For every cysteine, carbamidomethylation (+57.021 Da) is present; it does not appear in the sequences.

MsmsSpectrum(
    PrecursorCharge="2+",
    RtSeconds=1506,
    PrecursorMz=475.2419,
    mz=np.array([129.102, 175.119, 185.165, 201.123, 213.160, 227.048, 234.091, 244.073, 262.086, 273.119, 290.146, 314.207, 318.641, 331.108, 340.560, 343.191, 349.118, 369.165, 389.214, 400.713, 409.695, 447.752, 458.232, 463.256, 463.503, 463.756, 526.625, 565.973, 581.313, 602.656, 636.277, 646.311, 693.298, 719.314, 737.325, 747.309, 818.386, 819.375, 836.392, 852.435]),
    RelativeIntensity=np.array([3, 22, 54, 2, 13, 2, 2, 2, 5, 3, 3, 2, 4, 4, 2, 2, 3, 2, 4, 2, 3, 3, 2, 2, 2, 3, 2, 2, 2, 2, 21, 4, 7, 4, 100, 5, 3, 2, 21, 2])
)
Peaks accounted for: y1 at 175.12, a2 at 185.17, int(VT) at 201.12, b2 at 213.16, int(TC-CO) at 234.09, int(TC-H2O) at 244.07, int(TC) at 262.09, y2-NH3 at 273.12, y2 at 290.15, b3 at 314.21, y5++ at 318.64, int(TCS-H2O) at 331.11, int(TCS) at 349.12, y6++ at 369.17, y3 at 389.21, y7-H2O++ at 409.70, y4-H2O at 458.23, y5 at 636.28, y6-H2O at 719.31, y6 at 737.33, y7-H2O at 818.39, y7 at 836.39
Rank 1: IVTCSVDR
Conf.: very high, 99%
Other contenders: -
Molecular formula: C38H68N12O14S
Calculated mass: 948.4699 Da
Precursor error: -0.7 ppm
Share of listed intensity explained: 85%
Bonds covered: 6 of 7
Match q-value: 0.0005
Order not fixed by the main ion series: C4-S5

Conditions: The protease used was trypsin. The spectra were recorded on Orbitrap Fusion.